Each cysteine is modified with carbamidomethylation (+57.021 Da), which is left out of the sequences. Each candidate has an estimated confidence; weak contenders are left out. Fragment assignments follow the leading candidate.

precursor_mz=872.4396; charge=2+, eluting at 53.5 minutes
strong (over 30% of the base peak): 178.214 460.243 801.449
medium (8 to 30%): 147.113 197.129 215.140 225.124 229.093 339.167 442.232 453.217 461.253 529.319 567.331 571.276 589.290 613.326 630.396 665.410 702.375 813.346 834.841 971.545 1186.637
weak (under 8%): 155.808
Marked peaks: {"y1": 147.113, "y4": 460.243, "y5": 589.290, "y6": 702.375, "y7": 801.449, "y9": 971.545, "y11": 1186.637, "y4-18": 442.232, "y5-18": 571.276, "b2-18": 225.124, "b3-18": 339.167, "b4-18": 453.217, "b8-17": 813.346, "a2": 215.140, "internal-NN": 229.093}
What it could be:
1) ELNNSTNGIVIEPSEK (90%)
Mass error: -2.3 ppm
Matched intensity: 70%
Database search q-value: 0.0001
Protein's organism: Homo sapiens
Neutral mass: 1742.865 Da
Order not shown by the fragments: E1-S5, T6-N7, G8-I9, P13-E15

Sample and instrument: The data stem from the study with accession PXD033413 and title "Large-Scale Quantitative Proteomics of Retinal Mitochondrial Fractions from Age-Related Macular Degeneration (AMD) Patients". Organism(s): Homo sapiens. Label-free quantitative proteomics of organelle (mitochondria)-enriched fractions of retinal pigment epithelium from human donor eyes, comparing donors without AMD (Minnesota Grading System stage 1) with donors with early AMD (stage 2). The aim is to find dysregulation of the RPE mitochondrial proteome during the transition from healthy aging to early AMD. Conditions of this sample: material: retinal pigment epithelium, organelle-enriched fraction; clinical group: no AMD (Minnesota Grading System stage 1). Proteins were proteolysed with trypsin. MS instrument: Orbitrap Fusion Lumos.